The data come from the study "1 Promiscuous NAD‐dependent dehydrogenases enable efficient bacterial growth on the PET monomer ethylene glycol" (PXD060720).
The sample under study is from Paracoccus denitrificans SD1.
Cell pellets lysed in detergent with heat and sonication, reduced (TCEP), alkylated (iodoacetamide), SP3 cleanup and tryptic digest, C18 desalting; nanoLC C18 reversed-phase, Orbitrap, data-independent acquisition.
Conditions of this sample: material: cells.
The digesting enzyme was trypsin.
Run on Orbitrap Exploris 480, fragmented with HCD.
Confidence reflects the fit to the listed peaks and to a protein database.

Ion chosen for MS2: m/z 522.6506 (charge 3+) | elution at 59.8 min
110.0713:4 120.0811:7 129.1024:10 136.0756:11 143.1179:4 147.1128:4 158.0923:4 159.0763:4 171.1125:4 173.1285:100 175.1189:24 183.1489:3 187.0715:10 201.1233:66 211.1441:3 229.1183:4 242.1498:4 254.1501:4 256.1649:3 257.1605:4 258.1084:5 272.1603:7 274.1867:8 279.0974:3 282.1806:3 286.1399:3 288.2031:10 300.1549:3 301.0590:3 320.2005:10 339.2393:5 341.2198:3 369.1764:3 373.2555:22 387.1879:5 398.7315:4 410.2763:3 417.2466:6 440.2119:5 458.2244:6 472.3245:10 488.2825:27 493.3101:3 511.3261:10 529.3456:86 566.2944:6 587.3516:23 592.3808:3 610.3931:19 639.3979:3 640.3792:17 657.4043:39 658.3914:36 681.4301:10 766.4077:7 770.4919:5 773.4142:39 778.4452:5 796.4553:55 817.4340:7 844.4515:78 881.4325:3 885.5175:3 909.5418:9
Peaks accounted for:
175.1189	y1
274.1867	y2
373.2555	y3
472.3245	y4
529.3456	y5
657.4043	y6
770.4919	y7
885.5175	y8
339.2393	b3
410.2763	b4
511.3261	b5
256.1649	b5^2
610.3931	b6
681.4301	b7
341.2198	b7^2
796.4553	b8
398.7315	b8^2
909.5418	b9
158.0923	y1-17
257.1605	y2-17
640.3792	y6-17
493.3101	b5-18
592.3808	b6-18
778.4452	b8-18
254.1501	int ATV-18
272.1603	int ATV
282.1806	int PIA
286.1399	int VAD
300.1549	int ADL
387.1879	int TVAD
Best candidate: KPIATVADLQGVVVR [near certain, 99%]
Monoisotopic mass: 1564.9301 Da | Precursor error: -0.1 ppm | Matched intensity: 43% | Protein: TRAP dicarboxylate transporter, DctP subunit (Pden_1647, A1B2K0) | Location: 157-171 | Taxon: Paracoccus denitrificans | Neutral mass: 1564.930 Da